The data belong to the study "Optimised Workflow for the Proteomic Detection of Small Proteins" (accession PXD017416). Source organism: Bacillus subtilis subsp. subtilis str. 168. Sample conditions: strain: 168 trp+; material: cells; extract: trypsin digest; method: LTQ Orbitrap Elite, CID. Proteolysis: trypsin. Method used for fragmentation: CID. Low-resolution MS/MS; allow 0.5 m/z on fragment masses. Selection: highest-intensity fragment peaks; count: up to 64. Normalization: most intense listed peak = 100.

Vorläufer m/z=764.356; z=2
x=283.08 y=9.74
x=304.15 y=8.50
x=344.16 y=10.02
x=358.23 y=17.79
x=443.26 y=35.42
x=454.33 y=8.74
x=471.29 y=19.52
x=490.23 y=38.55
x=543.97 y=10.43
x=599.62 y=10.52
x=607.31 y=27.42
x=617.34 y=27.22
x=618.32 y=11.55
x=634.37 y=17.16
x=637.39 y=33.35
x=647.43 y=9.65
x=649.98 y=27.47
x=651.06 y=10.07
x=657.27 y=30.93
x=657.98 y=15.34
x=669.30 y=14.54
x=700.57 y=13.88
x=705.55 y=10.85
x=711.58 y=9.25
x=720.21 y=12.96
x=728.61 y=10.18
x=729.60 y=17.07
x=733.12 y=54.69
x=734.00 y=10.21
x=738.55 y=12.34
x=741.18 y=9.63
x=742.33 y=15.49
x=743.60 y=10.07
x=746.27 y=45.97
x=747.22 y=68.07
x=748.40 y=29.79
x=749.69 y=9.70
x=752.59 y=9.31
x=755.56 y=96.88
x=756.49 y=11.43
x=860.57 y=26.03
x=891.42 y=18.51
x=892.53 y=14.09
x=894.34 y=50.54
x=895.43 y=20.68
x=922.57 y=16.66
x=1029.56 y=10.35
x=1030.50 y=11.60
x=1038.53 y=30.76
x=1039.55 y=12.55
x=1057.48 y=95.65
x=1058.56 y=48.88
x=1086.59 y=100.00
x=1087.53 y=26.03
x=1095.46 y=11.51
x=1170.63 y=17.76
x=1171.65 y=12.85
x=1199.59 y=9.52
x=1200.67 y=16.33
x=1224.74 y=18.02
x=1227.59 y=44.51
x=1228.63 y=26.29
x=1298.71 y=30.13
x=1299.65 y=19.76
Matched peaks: {"304.15": "y2+", "490.23": "y4+", "637.39": "y5+", "894.34": "y7+", "1057.48": "y8+", "1170.63": "y9+", "1227.59": "y10+", "1298.71": "y11+", "649.98": "y11++", "700.57": "y12++", "358.23": "b4+", "471.29": "b5+", "634.37": "b6+", "891.42": "b8+", "1038.53": "b9+", "1095.46": "b10+", "283.08": "b3-H2O+", "443.26": "a5+", "755.56": "parent-H2O++", "895.43": "y7+ M+1", "1039.55": "b9+ M+1", "1058.56": "y8+ M+1", "1171.65": "y9+ M+1", "1228.63": "y10+ M+1", "1299.65": "y11+ M+1"}
Top candidate: (+57.02)-ATAGLYEQFGEER (0.65)
Precursor neutral mass: 1526.697 Da